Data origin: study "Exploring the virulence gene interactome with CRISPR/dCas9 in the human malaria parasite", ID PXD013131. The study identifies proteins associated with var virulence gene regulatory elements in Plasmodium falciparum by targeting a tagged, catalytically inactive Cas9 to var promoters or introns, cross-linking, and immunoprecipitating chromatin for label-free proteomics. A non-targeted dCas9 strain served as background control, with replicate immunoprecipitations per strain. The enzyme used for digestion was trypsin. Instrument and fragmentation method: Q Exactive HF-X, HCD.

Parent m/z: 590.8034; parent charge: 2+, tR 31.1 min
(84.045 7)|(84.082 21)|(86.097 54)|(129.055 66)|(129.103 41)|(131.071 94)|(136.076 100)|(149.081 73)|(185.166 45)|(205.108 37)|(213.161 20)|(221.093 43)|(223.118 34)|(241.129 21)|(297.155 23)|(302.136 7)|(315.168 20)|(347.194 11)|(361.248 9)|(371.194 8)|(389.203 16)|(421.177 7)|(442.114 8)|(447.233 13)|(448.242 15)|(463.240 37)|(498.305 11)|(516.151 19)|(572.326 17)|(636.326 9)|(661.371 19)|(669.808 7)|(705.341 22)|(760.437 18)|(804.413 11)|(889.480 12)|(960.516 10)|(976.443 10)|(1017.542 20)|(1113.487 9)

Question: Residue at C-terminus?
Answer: The residue is lysine (K).

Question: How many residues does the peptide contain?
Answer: Length: 10 residues.

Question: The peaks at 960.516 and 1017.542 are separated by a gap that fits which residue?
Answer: The gap equals 57.026 and corresponds to glycine (G), which has a residue mass of 57.021.

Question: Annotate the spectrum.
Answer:
361.25 → y3 +TLK
498.31 → y4 +H
661.37 → y5 +Y
760.44 → y6 +V
889.48 → y7 +E
960.52 → y8 +A
1017.54 → y9 +G
221.09 → b2 +YG
421.18 → b4 +AE
129.10 → y1-H2O
84.05 → Imm-E-H2O
84.08 → Imm-K-NH3
86.10 → Imm-L/I
136.08 → Imm-Y

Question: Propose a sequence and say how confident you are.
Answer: YGAEVYHTLK (0.99)